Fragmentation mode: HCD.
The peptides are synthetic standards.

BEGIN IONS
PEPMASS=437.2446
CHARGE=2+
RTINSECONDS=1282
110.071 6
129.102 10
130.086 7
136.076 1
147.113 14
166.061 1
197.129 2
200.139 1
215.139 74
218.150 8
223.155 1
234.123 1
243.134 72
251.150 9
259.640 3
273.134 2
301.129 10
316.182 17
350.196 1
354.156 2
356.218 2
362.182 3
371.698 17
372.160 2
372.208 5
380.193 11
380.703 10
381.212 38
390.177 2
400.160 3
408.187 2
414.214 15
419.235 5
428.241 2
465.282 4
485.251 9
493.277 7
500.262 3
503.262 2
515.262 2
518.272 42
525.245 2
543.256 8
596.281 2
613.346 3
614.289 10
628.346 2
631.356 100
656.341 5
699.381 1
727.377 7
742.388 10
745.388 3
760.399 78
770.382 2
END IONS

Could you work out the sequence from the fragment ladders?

Given a precursor m/z of 437.2446 and a charge of 2+, the neutral mass equals 872.475 Da.

y ions: C-terminus first, starting mass water plus a proton (19.018):
y1 147.113: +128.095 = K
y2 218.150: +71.037 = A
y3 381.212: +163.062 = Y
y4 518.272: +137.060 = H
y5 631.356: +113.084 = L/I
y6 760.399: +129.043 = E
Last y ion to whole peptide (MH+): 113.08 = L/I

b ladder as read from the N-terminus, with a proton (1.007) as the base:
b2 243.134: +242.127 = a gap that fits E + L/I, or K + N (order open)
b3 356.218: +113.084 = L/I
b4 493.277: +137.059 = H
b5 656.341: +163.064 = Y
b6 727.377: +71.036 = A
From the last b ion up to MH+ less water: 128.09 = K

Peptide match IEIHYAK; calc. mass 872.476 Da. Telling L from I takes more than these masses.

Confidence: very strong
Peak annotations: 110.071 = H immonium, 129.102 = y1-H2O, 130.086 = y1-NH3, 136.076 = Y immonium, 147.113 = y1, 200.139 = y2-H2O, 215.139 = a2, 218.150 = y2, 223.155 = internal IH-CO, 243.134 = b2, 251.150 = internal IH, 259.640 = y4++, 273.134 = internal HY-CO, 301.129 = internal HY, 316.182 = y5++, 356.218 = b3, 362.182 = internal EIH-H2O, 371.698 = y6-H2O++, 380.193 = internal EIH, 380.703 = y6++, 381.212 = y3, 414.214 = internal IHY, 428.241 = precursor-H2O++, 465.282 = a4, 485.251 = internal IHYA, 493.277 = b4, 500.262 = y4-H2O, 518.272 = y4, 543.256 = internal EIHY, 628.346 = a5, 631.356 = y5, 656.341 = b5, 699.381 = a6, 727.377 = b6, 742.388 = y6-H2O, 760.399 = y6